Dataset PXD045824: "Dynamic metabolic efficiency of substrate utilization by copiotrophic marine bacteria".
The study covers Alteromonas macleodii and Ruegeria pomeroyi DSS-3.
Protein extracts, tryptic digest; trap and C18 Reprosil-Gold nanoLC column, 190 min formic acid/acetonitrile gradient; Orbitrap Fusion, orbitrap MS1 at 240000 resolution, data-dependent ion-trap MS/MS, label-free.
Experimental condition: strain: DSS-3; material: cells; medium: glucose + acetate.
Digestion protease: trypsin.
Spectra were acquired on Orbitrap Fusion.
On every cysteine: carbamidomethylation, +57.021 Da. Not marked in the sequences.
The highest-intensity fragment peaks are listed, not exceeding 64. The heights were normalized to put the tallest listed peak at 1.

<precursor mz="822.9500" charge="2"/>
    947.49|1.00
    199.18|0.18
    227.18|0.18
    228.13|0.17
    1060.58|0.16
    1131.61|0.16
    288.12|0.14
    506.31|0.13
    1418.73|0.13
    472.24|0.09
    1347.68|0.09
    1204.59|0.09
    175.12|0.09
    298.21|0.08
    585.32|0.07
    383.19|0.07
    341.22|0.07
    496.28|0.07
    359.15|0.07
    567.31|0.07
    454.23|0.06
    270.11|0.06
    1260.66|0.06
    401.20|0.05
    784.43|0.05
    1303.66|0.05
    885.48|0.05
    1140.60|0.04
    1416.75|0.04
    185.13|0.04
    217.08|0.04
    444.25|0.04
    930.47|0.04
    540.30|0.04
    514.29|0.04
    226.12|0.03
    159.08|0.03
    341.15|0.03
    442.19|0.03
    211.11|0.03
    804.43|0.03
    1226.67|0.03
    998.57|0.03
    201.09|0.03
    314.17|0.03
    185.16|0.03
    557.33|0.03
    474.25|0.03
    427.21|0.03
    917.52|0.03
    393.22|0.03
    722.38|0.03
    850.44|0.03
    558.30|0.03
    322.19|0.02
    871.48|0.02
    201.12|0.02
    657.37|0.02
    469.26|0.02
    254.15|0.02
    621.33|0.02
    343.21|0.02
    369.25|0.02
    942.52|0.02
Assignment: LLASEALPQTDLAFR (prob. 99%)
PTMs: none
Error: -1.7 ppm
Intensity explained: 71%
Protein's organism: Ruegeria pomeroyi
Fragment annotation: internal AS 159.08 | y1 175.12 | internal LA 185.13 | a2 199.18 | internal EA 201.09 | internal SE 217.08 | internal PQ 226.12 | b2 227.18 | internal ASE-H2O 270.11 | internal ASE 288.12 | b3 298.21 | internal EAL 314.17 | y2 322.19 | internal ASEA 359.15 | y3 393.22 | internal LASE 401.20 | internal PQTD 442.19 | y8^2 474.25 | b5-H2O 496.28 | y4 506.31 | b5 514.29 | a6 557.33 | b6-H2O 567.31 | b6 585.32 | y5 621.33 | y6 722.38 | y7 850.44 | y8-NH3 930.47 | y8 947.49 | y9 1060.58 | y10 1131.61 | y11 1260.66 | y12 1347.68 | y13 1418.73
Further peaks fit a co-eluting peptide: VQLVGDDLFVTNPAR, charge 2, m/z 822.44; its peaks: b2 228.13 | b3 341.22 | y3 343.21 | y5 558.30 | y6 657.37 | y7 804.43 | y8 917.52 | y11 1204.59 | y12 1303.66 | y13 1416.75